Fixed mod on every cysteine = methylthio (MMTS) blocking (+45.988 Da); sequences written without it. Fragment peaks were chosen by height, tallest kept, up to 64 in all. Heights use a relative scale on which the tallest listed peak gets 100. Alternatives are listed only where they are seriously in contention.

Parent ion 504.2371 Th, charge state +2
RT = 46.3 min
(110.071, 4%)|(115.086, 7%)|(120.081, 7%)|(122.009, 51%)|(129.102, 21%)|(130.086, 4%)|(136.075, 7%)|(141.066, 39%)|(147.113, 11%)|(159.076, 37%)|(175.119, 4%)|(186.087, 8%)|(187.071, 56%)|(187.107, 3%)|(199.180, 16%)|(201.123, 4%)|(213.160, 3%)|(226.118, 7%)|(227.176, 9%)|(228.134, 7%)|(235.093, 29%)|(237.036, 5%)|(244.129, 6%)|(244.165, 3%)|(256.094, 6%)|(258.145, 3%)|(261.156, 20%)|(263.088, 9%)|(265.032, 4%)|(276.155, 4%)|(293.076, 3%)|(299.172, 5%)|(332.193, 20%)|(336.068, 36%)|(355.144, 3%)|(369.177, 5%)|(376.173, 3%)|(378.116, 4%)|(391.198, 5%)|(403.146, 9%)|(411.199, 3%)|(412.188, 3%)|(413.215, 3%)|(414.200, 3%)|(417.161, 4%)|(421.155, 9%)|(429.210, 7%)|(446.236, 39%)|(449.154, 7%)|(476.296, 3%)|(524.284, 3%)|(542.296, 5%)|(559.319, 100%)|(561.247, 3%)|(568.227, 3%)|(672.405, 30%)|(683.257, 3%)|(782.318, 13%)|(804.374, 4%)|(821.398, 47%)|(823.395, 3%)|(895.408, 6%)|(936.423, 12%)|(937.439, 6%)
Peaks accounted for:
147.113 y1 +K
261.156 y2 +N
332.193 y3 +A
446.236 y4 +N
559.319 y5 +I
672.405 y6 +I
821.398 y7 +C
411.199 y7++
936.423 y8 +D
187.071 b2 +AD
336.068 b3 +C
449.154 b4 +I
129.102 y1-H2O
130.086 y1-NH3
244.129 y2-NH3
429.210 y4-NH3
542.296 y5-NH3
804.374 y7-NH3
159.076 a2
421.155 a4
186.087 NA internal
199.180 II-CO internal
227.176 II internal
228.134 IN internal
235.093 CI-CO internal
237.036 DC-CO internal
263.088 CI internal
265.032 DC internal
299.172 INA internal
376.173 CII internal
378.116 DCI internal
413.215 INAN internal
Matches:
  ADCIINANK	99%
Modified residues: only the fixed ones; Cleavages seen: 8 of 8; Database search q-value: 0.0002; Protein match: Afamin (Afm, P36953); Taxon: Rattus norvegicus

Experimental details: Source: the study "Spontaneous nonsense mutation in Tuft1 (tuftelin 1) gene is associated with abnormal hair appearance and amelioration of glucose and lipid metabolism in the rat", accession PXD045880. Sampled organism(s): Rattus norvegicus. Recorded for this sample: strain: BXH6 recombinant inbred; material: liver; genotype: Tuft1 nonsense mutant. Protein digestion was performed with trypsin. Spectra from Orbitrap Exploris 480, fragmentation method HCD.